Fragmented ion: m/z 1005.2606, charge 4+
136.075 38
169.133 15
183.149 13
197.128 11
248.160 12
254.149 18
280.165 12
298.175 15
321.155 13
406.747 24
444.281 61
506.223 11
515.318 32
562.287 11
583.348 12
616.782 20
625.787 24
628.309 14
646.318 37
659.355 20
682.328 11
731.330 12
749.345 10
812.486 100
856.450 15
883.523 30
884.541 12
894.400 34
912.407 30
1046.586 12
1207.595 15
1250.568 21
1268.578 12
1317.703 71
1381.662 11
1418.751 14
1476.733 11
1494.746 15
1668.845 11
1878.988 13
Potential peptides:
* FGGSDLATYPGTTLLPVGYTQPISYTPSSYAPTVAPVTK - very likely, 90%
Calculated mass: 4017.0299 Da
Precursor error: -4.1 ppm
Intensity explained: 85%
Cleavages seen: 15 of 38
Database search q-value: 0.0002
Source protein: Protein yellow (5568414, A0A1S4FEX1)
Protein's organism: Aedes aegypti
Measured neutral mass: 4017.013 Da
Stretches of unproven order: F1-T8, P10-T13, P16-Q21, P22-I23, S24-Y25, P27-S29, P32-V34, P36-V37, T38-K39
Explained peaks: y8 = 812.486, y13 = 1317.703, y4 = 444.281, immonium Y = 136.075, internal-PVGYTQ = 646.318, b9-H2O = 894.400, y5 = 515.318, b9 = 912.407, y9 = 883.523, y8^2 = 406.747, b13-H2O = 1250.568, y13^2 = 659.355, internal-PVG = 254.149, internal-PIS = 298.175, b15 = 1494.746, internal-PV-CO = 169.133, y14 = 1418.751, y18 = 1878.988, internal-PGTTLL = 583.348, internal-PIS-H2O = 280.165, b13 = 1268.578, b8-H2O = 731.330, y10 = 1046.586, y2 = 248.160, internal-PSSYA = 506.223, internal-PV = 197.128, y16 = 1668.845, internal-PISYT = 562.287, b14 = 1381.662, b15-H2O = 1476.733, b8 = 749.345

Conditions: The sample was prepared from Aedes aegypti aegypti. Cleavage enzyme: trypsin. These spectra were measured on Q Exactive Plus.